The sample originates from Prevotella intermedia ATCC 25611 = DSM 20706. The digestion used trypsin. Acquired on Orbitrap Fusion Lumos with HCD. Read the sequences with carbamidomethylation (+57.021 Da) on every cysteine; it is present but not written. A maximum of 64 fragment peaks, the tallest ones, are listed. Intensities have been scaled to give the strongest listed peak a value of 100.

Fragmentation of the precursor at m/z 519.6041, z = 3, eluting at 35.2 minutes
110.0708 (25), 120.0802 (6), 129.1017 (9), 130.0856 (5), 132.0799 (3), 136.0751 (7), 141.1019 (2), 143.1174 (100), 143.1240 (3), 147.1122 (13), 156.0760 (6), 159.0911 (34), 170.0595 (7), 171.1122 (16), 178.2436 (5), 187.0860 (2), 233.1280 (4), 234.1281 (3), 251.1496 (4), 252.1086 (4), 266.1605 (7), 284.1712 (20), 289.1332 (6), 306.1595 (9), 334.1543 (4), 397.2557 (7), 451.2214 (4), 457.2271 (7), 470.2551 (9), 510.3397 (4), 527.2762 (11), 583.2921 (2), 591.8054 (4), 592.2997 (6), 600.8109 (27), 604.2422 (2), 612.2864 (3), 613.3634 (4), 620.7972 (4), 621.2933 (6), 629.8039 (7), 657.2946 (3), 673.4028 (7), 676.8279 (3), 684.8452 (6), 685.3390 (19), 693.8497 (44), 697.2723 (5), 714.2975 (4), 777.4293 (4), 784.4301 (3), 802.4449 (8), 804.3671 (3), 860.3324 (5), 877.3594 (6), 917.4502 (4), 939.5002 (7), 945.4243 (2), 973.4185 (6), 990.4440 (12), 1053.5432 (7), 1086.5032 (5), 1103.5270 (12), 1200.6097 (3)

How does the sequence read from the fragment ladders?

The precursor has m/z 519.6041 and charge 3+, which gives a neutral mass of 1555.790 Da.

From the C-terminus, the y series, with water plus one proton (19.018) as its origin:
y1 147.1122: +128.0944 = K
y2 284.1712: +137.0590 = H
y3 397.2557: +113.0845 = L/I
y4 510.3397: +113.0840 = L/I
y5 673.4028: +163.0631 = Y
y6 802.4449: +129.0421 = E
y7 939.5002: +137.0553 = H
y8 1053.5432: +114.0430 = N
y9 1200.6097: +147.0665 = F
MH+ exceeds the last y ion by 356.19, corresponding to a gap, left open

Partial sequence: [gap 356.19]FNHEYLLHK. I and L are not distinguished.

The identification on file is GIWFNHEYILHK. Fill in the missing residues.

- GIW: calculated 356.185, observed 356.19
Its calculated mass is 1555.794 Da, and the precursor gives 1555.790.

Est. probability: 99%
Labelled peaks:
147.1122: y1 +K
284.1712: y2 +H
397.2557: y3 +L
510.3397: y4 +I
673.4028: y5 +Y
802.4449: y6 +E
939.5002: y7 +H
470.2551: y7++
1053.5432: y8 +N
527.2762: y8++
1200.6097: y9 +F
600.8109: y9++
693.8497: y10++ +W
171.1122: b2 +GI
129.1017: y1-H2O
130.0856: y1-NH3
266.1605: y2-H2O
784.4301: y6-H2O
591.8054: y9-H2O++
592.2997: y9-NH3++
684.8452: y10-H2O++
685.3390: y10-NH3++
143.1174: a2
251.1496: LH internal
252.1086: NH internal
306.1595: WF-CO internal
334.1543: WF internal
110.0708: H immonium
120.0802: F immonium
136.0751: Y immonium
159.0911: W immonium